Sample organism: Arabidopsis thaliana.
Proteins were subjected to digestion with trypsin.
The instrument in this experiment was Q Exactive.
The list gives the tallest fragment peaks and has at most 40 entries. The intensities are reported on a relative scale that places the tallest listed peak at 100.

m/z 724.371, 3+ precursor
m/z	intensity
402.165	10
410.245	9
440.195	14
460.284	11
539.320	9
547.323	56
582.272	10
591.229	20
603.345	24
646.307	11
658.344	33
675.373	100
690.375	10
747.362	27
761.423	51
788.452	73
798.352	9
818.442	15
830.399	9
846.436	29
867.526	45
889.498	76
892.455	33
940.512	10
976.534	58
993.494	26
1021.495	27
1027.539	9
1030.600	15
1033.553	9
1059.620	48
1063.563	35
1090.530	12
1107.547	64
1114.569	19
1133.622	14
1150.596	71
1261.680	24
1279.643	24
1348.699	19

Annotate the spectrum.
460.284 -> y4, 675.373 -> y6, 788.452 -> y7, 889.498 -> y8, 976.534 -> y9, 1063.563 -> y10, 1150.596 -> y11, 1279.643 -> y12, 603.345 -> b5, 690.375 -> b6, 761.423 -> b7, 892.455 -> b8, 1021.495 -> b9, 658.344 -> y6-NH3, 1090.530 -> b10-H2O

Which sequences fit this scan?
- LKDFVSAMESSSTIQSEIAK (0.99)

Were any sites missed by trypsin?
The sequence shows 1: after K2.